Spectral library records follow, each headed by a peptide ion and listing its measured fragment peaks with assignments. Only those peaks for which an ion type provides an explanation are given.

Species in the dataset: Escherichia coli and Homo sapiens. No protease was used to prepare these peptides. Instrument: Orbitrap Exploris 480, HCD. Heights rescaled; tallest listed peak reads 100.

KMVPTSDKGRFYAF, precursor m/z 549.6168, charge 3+
> 120.081; 48 [immonium F]
> 136.076; 20 [immonium Y]
> 166.086; 52 [y1]
> 169.134; 4 [internal-VP-CO]
> 171.113; 11 [internal-PT-CO]
> 181.097; 3 [internal-PT-H2O]
> 186.124; 5 [internal-KG]
> 197.129; 4 [internal-VP]
> 199.108; 9 [internal-PT]
> 203.121; 25 [internal-MV-CO]
> 231.117; 7 [internal-MV]
> 237.123; 10 [y2]
> 243.115; 19 [b2-NH3]
> 260.143; 5 [b2]
> 341.201; 9 [b3-H2O]
> 342.184; 11 [b3-NH3]
> 359.211; 17 [b3]
> 401.167; 11 [internal-PTSD]
> 444.739; 5 [y7^2+]
> 539.298; 3 [b5-H2O]
> 543.941; 11 [precursor-NH3^3+]
> 545.770; 7 [y9^2+]
> 587.286; 3 [y10-H2O^2+]
> 596.293; 12 [y10^2+]
> 635.815; 10 [y11-H2O^2+]
> 636.319; 11 [y11-H2O^2+ M+1]
> 644.820; 100 [y11^2+]
> 685.349; 4 [y12-H2O^2+]
> 694.355; 26 [y12^2+]
> 697.344; 4 [b12-NH3^2+]
> 705.864; 5 [b12^2+]
> 706.366; 5 [b12^2+ M+1]
> 732.872; 3 [b13-NH3^2+]
> 741.384; 8 [b13^2+]
> 759.374; 5 [b7]
> 759.876; 11 [y13^2+]
> 760.378; 45 [y6]
> 888.474; 20 [y7]
> 1003.501; 9 [y8]
> 1090.532; 20 [y9]
> 1191.582; 12 [y10]
> 1288.632; 20 [y11]
Confidence in the match: very strong

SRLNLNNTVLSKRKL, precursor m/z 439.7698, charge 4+
> 132.102; 36 [y1]
> 227.114; 16 [b2-NH3]
> 244.141; 16 [b2]
> 316.216; 11 [y5^2+]
> 357.226; 11 [b3]
> 372.758; 18 [y6^2+]
> 422.294; 17 [y7^2+]
> 471.268; 100 [b4]
> 472.819; 16 [y8^2+]
> 521.331; 15 [y9-NH3^2+]
> 529.839; 27 [y9^2+]
> 556.362; 17 [a5]
> 578.345; 35 [y10-NH3^2+]
> 584.350; 30 [b5]
> 586.861; 20 [y10^2+]
> 631.428; 36 [y5]
> 670.895; 11 [b12^2+]
> 698.401; 13 [b6]
> 744.511; 48 [y6]
> 843.577; 14 [y7]
Confidence in the match: very strong

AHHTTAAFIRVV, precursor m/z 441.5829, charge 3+
> 110.071; 71 [immonium H]
> 120.081; 100 [immonium F]
> 209.103; 8 [b2]
> 265.627; 19 [b5-H2O^2+]
> 301.146; 10 [b6-H2O^2+]
> 310.149; 10 [b6^2+]
> 328.154; 8 [b3-H2O]
> 346.163; 12 [b3]
> 373.256; 19 [y3]
> 486.340; 61 [y4]
> 488.297; 19 [internal-AFIR]
> 601.279; 11 [b6-H2O]
> 603.326; 26 [b11^2+]
> 619.295; 14 [b6]
> 626.353; 8 [y11^2+]
> 633.409; 73 [y5]
> 704.453; 43 [y6]
> 775.482; 20 [y7]
Confidence in the match: very strong

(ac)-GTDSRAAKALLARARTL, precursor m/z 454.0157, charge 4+
> 132.101; 3 [y1]
> 157.133; 4 [internal-AL-CO]
> 173.092; 4 [a2]
> 183.077; 5 [b2-H2O]
> 185.127; 2 [internal-AL]
> 201.088; 6 [b2]
> 217.081; 5 [internal-TD]
> 271.123; 6 [b5-H2O^2+]
> 298.103; 3 [b3-H2O]
> 306.641; 4 [b6-H2O^2+]
> 371.579; 3 [y10^3+]
> 375.239; 8 [y14^4+]
> 375.489; 9 [y14^4+ M+1]
> 386.215; 2 [internal-SRAA]
> 400.760; 10 [y7^2+]
> 406.209; 2 [b8-H2O^2+]
> 429.258; 20 [y16^4+]
> 429.508; 23 [y16^4+ M+1]
> 441.724; 2 [b9-H2O^2+]
> 449.513; 56 [precursor-H2O^4+]
> 449.764; 62 [precursor-NH3^4+]
> 457.302; 16 [y8^2+]
> 460.286; 3 [y4]
> 470.974; 4 [y13^3+]
> 492.820; 55 [y9^2+]
> 499.983; 82 [y14^3+]
> 538.325; 100 [y15^3+]
> 556.867; 21 [y10^2+]
> 559.250; 3 [b5]
> 572.008; 59 [y16^3+]
> 592.385; 5 [y11^2+]
> 599.357; 4 [y5-NH3]
> 612.279; 3 [b6-H2O]
> 627.902; 8 [y12^2+]
> 630.277; 5 [b6]
> 670.400; 8 [y6-NH3]
> 673.323; 3 [a7]
> 683.306; 5 [b7-H2O]
> 701.317; 7 [b7]
> 783.487; 6 [y7-NH3]
Confidence in the match: very strong

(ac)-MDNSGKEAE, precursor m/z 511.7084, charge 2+
> 130.050; 29 [y1-H2O]
> 146.063; 100 [a1]
> 148.061; 81 [y1]
> 174.059; 83 [b1]
> 219.098; 15 [y2]
> 289.086; 15 [b2]
> 476.236; 12 [y4]
> 533.257; 43 [y5]
> 602.284; 12 [y6-H2O]
> 620.286; 39 [y6]
> 734.330; 22 [y7]
> 804.320; 26 [b7]
> 832.332; 38 [y8-NH3]
> 849.357; 40 [y8]
Confidence in the match: very strong

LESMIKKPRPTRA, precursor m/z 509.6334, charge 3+
> 191.085; 2 [internal-SM-CO]
> 215.139; 34 [a2]
> 219.080; 2 [internal-SM]
> 242.187; 1 [internal-IK]
> 243.134; 18 [b2]
> 257.198; 1 [internal-KK]
> 312.157; 2 [b3-H2O]
> 330.164; 4 [b3]
> 349.209; 2 [y6^2+]
> 413.256; 4 [y7^2+]
> 428.924; 11 [y11^3+]
> 444.259; 2 [y4]
> 471.939; 4 [y12^3+]
> 477.304; 11 [y8^2+]
> 503.632; 3 [precursor-H2O^3+]
> 503.966; 3 [precursor-H2O^3+ M+1]
> 533.846; 15 [y9^2+]
> 599.367; 12 [y10^2+]
> 633.880; 2 [y11-H2O^2+]
> 634.374; 7 [y11-NH3^2+]
> 642.882; 100 [y11^2+]
> 680.386; 4 [y6-NH3]
> 698.399; 8 [y12-H2O^2+]
> 707.404; 42 [y12^2+]
> 808.484; 1 [y7-NH3]
> 936.573; 1 [y8-NH3]
Confidence in the match: very strong